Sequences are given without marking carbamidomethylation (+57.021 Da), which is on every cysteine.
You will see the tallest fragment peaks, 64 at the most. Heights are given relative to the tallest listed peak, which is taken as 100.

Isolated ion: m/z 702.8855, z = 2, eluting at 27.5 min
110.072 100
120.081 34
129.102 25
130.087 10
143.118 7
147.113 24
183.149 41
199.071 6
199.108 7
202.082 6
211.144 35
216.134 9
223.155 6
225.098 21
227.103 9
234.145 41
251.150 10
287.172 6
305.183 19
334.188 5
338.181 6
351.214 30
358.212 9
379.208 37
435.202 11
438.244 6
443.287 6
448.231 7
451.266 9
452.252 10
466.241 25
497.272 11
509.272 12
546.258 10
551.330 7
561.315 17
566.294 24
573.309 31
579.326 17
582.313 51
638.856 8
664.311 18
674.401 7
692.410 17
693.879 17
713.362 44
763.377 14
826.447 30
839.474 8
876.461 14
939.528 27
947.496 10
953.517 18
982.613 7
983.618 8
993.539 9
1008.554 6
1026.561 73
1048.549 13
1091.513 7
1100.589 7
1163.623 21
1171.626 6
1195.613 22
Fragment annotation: y1 +K 147.113, y2 +S 234.145, y3 +A 305.183, y4 +F 452.252, y5 +G 509.272, y6 +G 566.294, y7 +F 713.362, y8 +I 826.447, y9 +L 939.528, y10 +S 1026.561, y11 +H 1163.623, y11++ 582.313, y12++ +I 638.856, b4 379.208, b5 +S 466.241, b6 +L 579.326, b7 +I 692.410, b8 +F 839.474, b10 +GG 953.517, b11 +F 1100.589, b12 +A 1171.626, y1-H2O 129.102, y1-NH3 130.087, y2-H2O 216.134, y3-H2O 287.172, y10-H2O 1008.554, y11-H2O++ 573.309, b5-H2O 448.231, b6-H2O 561.315, b7-H2O 674.401, a4 351.214, a5 438.244, a6 551.330, parent-H2O++ 693.879, int(IH-CO) 223.155, int(HS) 225.098, int(IH) 251.150, int(IHS) 338.181, int(IHSL) 451.266, immonium H 110.072, immonium F 120.081
Leading candidate: GAIHSLIFGGFASK
Confidence in the match: confident
Formula: C66H101N17O17 | Monoisotopic mass: 1403.7561 Da | Precursor error: +0.2 ppm | Intensity explained: 75% | Backbone bonds with an ion: 12 of 13 | Residues whose order the peaks leave open: G1-A2

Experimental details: Organism(s): Homo sapiens. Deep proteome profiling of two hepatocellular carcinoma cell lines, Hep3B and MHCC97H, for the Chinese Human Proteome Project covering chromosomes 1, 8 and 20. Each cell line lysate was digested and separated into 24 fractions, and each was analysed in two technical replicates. The sample: run type: fraction series; strain: Hep3B; material: cells; health: hepatocellular carcinoma; method: Q Exactive, data-dependent LC-MS/MS; fraction: fraction 22. Precursor fragmentation: HCD.